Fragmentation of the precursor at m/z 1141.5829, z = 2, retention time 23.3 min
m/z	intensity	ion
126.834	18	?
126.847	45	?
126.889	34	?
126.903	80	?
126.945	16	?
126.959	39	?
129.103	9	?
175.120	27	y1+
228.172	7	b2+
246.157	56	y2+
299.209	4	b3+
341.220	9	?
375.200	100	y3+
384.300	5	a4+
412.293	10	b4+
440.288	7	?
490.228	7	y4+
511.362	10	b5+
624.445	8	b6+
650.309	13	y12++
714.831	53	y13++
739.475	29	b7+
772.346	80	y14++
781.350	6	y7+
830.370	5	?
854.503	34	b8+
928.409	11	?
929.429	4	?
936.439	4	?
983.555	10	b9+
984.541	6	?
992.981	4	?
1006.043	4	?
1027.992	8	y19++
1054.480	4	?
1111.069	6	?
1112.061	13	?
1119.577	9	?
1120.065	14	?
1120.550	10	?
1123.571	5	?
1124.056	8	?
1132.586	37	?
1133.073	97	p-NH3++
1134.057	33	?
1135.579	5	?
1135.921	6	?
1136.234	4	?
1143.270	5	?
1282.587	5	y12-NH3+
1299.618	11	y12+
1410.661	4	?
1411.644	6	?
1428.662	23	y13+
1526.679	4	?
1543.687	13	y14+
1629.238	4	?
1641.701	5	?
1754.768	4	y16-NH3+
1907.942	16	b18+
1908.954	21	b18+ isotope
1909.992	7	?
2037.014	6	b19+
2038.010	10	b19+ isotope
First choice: VKAIVIDDEGGTRFGYADEAR, confident
Theoretical neutral mass: 2281.1339 Da
Bond coverage: 13 of 20
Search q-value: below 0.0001
From protein: Aldehyde:ferredoxin oxidoreductase, tungsten-containing (aor, Q72CV4)
Residues the ladder does not order: V1-K2, G10-F14, G15-A17

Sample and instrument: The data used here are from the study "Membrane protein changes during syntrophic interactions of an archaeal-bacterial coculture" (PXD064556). Species in the dataset: Nitratidesulfovibrio vulgaris str. Hildenborough and Methanococcus maripaludis S2. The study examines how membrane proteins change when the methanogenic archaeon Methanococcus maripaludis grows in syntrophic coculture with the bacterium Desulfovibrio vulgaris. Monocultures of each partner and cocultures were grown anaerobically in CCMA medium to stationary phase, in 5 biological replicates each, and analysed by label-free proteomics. The sample: material: whole cells; medium: CCMA medium, anaerobic, 37 °C; time: stationary phase. Digestion: trypsin. Acquired on Orbitrap Exploris 480 with HCD.